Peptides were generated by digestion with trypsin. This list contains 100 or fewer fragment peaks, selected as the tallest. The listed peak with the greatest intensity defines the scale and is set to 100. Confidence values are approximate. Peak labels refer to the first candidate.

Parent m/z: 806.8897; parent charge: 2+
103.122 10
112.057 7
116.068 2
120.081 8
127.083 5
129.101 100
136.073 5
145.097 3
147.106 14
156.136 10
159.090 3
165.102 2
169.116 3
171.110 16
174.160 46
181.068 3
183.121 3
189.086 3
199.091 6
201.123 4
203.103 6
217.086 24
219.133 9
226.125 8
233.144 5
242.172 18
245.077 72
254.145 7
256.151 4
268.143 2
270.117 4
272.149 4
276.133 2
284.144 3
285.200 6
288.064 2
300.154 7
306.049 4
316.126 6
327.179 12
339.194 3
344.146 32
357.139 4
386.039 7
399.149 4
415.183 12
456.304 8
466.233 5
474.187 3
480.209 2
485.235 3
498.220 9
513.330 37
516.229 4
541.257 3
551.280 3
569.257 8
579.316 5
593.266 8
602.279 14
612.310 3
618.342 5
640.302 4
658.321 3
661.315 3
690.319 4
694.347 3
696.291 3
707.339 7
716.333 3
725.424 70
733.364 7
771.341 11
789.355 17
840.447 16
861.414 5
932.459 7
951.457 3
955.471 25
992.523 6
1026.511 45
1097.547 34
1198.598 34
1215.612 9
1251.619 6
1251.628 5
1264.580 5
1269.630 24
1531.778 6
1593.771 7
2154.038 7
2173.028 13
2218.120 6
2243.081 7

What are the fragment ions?
129.10 (y1-H2O), 217.09 (a2), 245.08 (b2), 300.15 (EVA internal), 344.15 (b3), 399.15 (ADDP internal), 415.18 (b4), 466.23 (PDGPV internal), 498.22 (b5-H2O), 516.23 (b5), 569.26 (b6-H2O), 579.32 (PDGPVI internal), 640.30 (b7-H2O), 725.42 (y7), 840.45 (y8), 955.47 (y9), 1026.51 (y10), 1097.55 (y11), 1198.60 (y12), 1251.62 (y13-H2O), 1269.63 (y13)

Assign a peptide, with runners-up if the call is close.
DEVATAADDPDGPVIK [99%]

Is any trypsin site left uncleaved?
Missed sites: 0.

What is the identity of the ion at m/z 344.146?
m/z 344.146 corresponds to b3, i.e. the first 3 residues (DEV), charge 1+.

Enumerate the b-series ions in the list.
b2, b3, b4 and b5.